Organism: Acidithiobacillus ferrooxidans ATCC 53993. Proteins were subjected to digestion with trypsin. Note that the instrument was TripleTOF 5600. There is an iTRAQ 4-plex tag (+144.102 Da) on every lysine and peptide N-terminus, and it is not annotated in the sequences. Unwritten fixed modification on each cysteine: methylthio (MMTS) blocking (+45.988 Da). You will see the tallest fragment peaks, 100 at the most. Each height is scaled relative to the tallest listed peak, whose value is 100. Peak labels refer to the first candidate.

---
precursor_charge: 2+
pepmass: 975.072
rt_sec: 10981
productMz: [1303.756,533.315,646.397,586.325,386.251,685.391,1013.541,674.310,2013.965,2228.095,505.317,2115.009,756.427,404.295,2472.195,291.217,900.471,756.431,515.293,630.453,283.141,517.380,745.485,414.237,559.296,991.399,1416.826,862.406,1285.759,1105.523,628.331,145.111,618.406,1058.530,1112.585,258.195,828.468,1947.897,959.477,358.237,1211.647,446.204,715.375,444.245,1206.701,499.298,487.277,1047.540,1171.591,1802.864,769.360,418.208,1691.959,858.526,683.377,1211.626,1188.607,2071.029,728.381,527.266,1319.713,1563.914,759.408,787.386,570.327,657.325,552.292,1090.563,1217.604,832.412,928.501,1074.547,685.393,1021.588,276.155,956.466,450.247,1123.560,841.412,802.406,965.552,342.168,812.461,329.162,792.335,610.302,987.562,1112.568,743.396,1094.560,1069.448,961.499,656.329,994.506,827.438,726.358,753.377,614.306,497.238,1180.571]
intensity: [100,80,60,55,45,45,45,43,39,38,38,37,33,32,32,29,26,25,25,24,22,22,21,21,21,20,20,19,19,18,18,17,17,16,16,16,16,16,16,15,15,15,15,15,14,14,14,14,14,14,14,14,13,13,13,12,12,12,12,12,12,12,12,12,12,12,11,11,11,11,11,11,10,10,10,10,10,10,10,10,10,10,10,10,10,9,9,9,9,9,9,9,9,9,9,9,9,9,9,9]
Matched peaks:
mz,ion
258.195,b1
291.217,y1
386.251,b2
404.295,y2
505.317,a3
517.380,y3
533.315,b3
618.406,a4
630.453,y4
646.397,b4
674.310,int. PGQYID
745.485,y5
1074.547,b8-NH3
1206.701,y9
1285.759,y10-H2O
1303.756,y10
1319.713,b10
1416.826,y11
1563.914,y12
1691.959,y13
Shortlist:
- LQFLPGQYIDILLK: confident, 99%
Mods: only the fixed ones; Molecular formula: C89[13C]6H153N19[15N]2O22; Bond coverage: 10 of 13; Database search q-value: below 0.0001